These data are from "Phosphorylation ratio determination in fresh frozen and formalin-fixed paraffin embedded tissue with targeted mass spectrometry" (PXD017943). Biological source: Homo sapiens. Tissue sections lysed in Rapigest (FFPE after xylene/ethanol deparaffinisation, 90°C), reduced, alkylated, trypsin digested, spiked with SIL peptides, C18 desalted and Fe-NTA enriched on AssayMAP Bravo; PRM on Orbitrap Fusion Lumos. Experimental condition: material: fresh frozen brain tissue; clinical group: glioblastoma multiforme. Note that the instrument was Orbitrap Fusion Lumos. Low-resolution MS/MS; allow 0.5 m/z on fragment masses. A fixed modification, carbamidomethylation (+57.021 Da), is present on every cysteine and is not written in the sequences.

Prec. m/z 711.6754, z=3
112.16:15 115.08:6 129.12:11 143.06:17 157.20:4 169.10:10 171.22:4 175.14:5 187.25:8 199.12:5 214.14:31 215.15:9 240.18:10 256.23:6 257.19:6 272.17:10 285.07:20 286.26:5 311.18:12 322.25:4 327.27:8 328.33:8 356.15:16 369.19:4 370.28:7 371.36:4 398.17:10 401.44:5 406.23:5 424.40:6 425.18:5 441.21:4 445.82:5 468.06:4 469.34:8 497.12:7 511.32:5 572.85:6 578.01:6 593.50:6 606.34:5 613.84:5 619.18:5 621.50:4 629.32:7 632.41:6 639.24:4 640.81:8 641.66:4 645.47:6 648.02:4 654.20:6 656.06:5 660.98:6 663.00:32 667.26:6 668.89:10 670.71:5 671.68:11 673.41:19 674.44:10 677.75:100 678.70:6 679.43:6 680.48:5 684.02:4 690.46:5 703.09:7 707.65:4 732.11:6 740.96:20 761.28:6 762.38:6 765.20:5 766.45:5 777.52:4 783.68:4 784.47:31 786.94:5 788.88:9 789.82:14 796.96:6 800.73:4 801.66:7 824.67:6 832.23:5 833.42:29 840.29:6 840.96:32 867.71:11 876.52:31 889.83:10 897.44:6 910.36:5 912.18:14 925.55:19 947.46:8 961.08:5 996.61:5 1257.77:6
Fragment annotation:
a2: 115.08
b2: 143.06
y1: 175.14
b3: 214.14
b4: 285.07
b5: 356.15
b6: 469.34
y5: 673.41
y5+i: 674.44
y11²⁺: 677.75
y13²⁺: 789.82
Assignment: AAAAALSGS[Phospho]PPQTEKPTHYR (probable) or AAAAALS[Phospho]GSPPQTEKPTHYR (unlikely)
Mods: phosphorylation on S9
Calculated mass: 2132.0052 Da
Share of listed intensity explained: 26%
Bond coverage: 9 of 19
Taxon: Homo sapiens
Order taken from the database: G8-S9, P10-K15, P16-Y19